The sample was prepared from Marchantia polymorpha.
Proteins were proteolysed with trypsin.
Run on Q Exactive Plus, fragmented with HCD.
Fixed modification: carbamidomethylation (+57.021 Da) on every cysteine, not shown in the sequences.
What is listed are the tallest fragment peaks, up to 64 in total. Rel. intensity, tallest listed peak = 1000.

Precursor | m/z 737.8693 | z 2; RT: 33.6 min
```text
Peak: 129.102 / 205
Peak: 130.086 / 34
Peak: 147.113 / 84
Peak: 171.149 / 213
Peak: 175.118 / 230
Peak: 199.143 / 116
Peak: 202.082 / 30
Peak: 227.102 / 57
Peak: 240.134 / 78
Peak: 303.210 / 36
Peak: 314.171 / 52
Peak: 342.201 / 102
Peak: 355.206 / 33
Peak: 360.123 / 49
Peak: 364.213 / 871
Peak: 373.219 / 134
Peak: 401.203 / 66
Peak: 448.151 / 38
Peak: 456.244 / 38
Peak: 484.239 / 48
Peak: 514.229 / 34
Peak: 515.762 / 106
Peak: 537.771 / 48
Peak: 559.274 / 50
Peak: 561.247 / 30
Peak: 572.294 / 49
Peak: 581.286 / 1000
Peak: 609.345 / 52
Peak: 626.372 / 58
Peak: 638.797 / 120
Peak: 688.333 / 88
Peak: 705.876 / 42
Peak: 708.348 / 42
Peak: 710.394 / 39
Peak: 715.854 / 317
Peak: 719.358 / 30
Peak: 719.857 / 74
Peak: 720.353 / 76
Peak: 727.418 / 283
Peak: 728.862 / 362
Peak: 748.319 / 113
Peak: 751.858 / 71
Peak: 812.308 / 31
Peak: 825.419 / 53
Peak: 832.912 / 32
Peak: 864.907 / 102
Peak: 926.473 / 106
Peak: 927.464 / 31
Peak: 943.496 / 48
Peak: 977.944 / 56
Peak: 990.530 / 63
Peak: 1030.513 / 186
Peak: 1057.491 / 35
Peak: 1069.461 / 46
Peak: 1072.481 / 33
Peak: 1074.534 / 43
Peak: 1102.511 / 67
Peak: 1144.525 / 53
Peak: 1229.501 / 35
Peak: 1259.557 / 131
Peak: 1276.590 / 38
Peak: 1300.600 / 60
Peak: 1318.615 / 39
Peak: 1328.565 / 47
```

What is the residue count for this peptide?
Peptide length = 13 residues.

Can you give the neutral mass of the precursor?
From (m/z − 1.00728) × 2 we get 1473.724 Da.

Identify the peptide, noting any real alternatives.
VVDSMTDTPRPTR (confidence 99%)

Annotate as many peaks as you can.
171.149 a2 | 175.118 y1 | 199.143 b2 | 314.171 b3 | 355.206 y3-H2O | 364.213 y6^2+ | 373.219 y3 | 401.203 b4 | 514.229 b5-H2O | 537.771 y9^2+ | 581.286 y10^2+ | 609.345 y5-NH3 | 626.372 y5 | 638.797 y11^2+ | 688.333 y12^2+ | 710.394 y6-NH3 | 727.418 y6 | 728.862 precursor-H2O^2+ | 748.319 b7 | 825.419 y7-NH3 | 926.473 y8-NH3 | 943.496 y8 | 1074.534 y9 | 1102.511 b10 | 1259.557 y11-NH3 | 1276.590 y11

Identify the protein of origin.
Pyruvate kinase (AXG93_3016s1250, A0A176WDE5), residues 364 to 376; number of other genes with the same peptide: 1.

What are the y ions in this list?
y1, y3, y5, y6, y8, y9, y10, y11 and y12.